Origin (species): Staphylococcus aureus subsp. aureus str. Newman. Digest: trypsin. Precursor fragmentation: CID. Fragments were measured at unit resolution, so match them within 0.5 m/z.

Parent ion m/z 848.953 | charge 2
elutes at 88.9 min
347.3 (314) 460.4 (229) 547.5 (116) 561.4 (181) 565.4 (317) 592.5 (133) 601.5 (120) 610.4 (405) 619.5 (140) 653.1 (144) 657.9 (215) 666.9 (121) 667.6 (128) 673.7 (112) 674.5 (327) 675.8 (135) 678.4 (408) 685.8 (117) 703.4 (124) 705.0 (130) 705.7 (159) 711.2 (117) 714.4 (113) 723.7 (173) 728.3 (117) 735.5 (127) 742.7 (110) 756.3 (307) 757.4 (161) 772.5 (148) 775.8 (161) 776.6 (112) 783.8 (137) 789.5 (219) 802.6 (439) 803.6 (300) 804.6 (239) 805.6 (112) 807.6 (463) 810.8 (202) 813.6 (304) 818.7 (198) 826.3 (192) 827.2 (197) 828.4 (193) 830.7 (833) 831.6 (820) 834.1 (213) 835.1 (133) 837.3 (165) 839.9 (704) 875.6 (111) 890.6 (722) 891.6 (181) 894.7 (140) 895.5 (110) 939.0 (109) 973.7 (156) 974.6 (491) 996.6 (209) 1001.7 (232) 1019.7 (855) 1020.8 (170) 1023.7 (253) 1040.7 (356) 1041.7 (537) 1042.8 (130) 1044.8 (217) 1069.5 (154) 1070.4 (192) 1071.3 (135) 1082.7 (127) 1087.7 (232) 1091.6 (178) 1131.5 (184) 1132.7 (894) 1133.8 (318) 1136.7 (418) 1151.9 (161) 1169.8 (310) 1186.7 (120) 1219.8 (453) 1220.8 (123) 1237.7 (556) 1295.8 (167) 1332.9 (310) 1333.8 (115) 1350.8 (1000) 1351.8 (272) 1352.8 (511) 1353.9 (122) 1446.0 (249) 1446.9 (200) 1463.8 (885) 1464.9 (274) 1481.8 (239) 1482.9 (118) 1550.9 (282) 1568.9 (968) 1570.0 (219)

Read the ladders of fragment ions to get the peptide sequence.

The neutral mass is 1695.891 Da for the 2+ precursor at m/z 848.953.

Starting from water plus a proton (19.018), the y series reads from the C-terminus:
y ion 347.3: +328.3 = residues left unassigned
y ion 460.4: +113.1 = L/I
y ion 561.4: +101.0 = T
y ion 674.5: +113.1 = L/I
y ion 803.6: +129.1 = E
y ion 890.6: +87.0 = S
y ion 1019.7: +129.1 = E
y ion 1132.7: +113.0 = L/I
y ion 1295.8: +163.1 = Y
y ion 1352.8: +57.0 = G
y ion 1481.8: +129.0 = E
y ion 1568.9: +87.1 = S
MH+ - last y ion: 128.0 = K/Q

b ladder, read from the N-terminal end, beginning with a proton (1.007):
b ion 565.4: +564.4 = residues left unassigned
b ion 678.4: +113.0 = L/I
b ion 807.6: +129.2 = E
b ion 894.7: +87.1 = S
b ion 1136.7: +242.0 = a mass that would fit E + L/I, or K/Q + N
b ion 1237.7: +101.0 = T
b ion 1350.8: +113.1 = L/I
b ion 1463.8: +113.0 = L/I
b ion 1550.9: +87.1 = S
Difference between MH+ less water and the last b ion: 128.0 = K/Q

The matching peptide is KSEGYLESELTIISK; 1695.893 Da is its calculated mass. The steps do not tell L from I or K from Q, so the letters chosen there are not shown by the ladders.

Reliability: near certain
Peaks accounted for:
ion	m/z
y3	347.3
y4	460.4
y5	561.4
b5	565.4
y6	674.5
b6	678.4
b7-H2O	789.5
y7	803.6
b7	807.6
prec-H2O^2	839.9
y8	890.6
y8 iso1	891.6
b8	894.7
y9-H2O	1001.7
y9	1019.7
y9 iso1	1020.8
y10	1132.7
y10 iso1	1133.8
b10	1136.7
b11	1237.7
y11	1295.8
b12	1350.8
b12 iso1	1351.8
y12	1352.8
y12 iso1	1353.9
b13	1463.8
y13	1481.8
y13 iso1	1482.9
b14	1550.9
y14	1568.9
y14 iso1	1570.0